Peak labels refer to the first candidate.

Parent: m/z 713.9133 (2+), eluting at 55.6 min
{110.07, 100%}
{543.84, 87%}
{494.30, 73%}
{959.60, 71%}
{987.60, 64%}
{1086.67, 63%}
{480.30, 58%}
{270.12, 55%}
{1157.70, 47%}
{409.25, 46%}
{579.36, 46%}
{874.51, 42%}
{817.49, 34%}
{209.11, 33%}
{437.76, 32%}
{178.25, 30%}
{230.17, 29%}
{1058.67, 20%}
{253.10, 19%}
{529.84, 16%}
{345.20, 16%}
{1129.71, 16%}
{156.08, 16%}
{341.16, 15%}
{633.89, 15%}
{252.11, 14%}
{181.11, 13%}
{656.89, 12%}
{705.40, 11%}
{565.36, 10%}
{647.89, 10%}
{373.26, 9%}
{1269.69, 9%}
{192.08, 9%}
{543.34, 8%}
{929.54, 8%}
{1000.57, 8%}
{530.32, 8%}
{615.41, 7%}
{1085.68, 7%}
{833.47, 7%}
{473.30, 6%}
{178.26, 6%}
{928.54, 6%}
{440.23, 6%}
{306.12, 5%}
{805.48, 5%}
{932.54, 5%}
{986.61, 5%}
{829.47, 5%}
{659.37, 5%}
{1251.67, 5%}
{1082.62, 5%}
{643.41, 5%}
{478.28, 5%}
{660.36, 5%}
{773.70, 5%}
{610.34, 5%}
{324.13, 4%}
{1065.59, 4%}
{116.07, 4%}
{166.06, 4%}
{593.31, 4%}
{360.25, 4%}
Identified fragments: 270.12 [y2 +HN]; 341.16 [y3 +A]; 440.23 [y4 +V]; 610.34 [y6 +GI]; 1082.62 [y8 +K[TMT6plex]D]; 345.20 [b1 +[TMT6plex]-D]; 817.49 [b3 +K[TMT6plex]D]; 874.51 [b4 +G]; 437.76 [b4^2+]; 987.60 [b5 +I]; 494.30 [b5^2+]; 1086.67 [b6 +V]; 543.84 [b6^2+]; 1157.70 [b7 +A]; 579.36 [b7^2+]; 647.89 [b8^2+ +H]; 252.11 [y2-H2O]; 253.10 [y2-NH3]; 324.13 [y3-NH3]; 593.31 [y6-NH3]; 1065.59 [y8-NH3]; 959.60 [a5]; 1058.67 [a6]; 1129.71 [a7]; 705.40 [parent-NH3^2+]; 181.11 [internal AH-CO]; 209.11 [internal AH]; 473.30 [internal K[TMT6plex]D]; 530.32 [internal K[TMT6plex]DG]; 643.41 [internal K[TMT6plex]DGI]; 110.07 [immonium H]; 230.17 [tag ion]
Best candidate: [TMT6plex]-DK[TMT6plex]DGIVAHN
Assignment confidence: 99%
Modified residues: a TMT 6/10/11-plex tag on the N-terminus and a TMT 6/10/11-plex tag on K2
Elemental formula: C56[13C]8H105N15[15N]2O19
Calculated monoisotopic mass: 1425.7982 Da
Mass error: +9.7 ppm
Matched intensity: 73%
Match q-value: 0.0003
Observed mass: 1425.812 Da
Specificity: one end was not made by the enzyme
Residues the ladder does not order: K2-D3

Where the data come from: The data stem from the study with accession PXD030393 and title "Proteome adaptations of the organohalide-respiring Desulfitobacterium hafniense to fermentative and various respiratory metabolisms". Origin (species): Desulfitobacterium hafniense DCB-2. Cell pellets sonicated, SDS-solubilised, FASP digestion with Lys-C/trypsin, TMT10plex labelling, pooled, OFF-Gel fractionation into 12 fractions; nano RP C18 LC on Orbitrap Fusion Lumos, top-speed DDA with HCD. The sample: strain: DCB-2; material: cells; extract: OFF-Gel peptide fraction; fraction: 05. Protease: trypsin. Instrument: Orbitrap Fusion Lumos; fragmentation: HCD.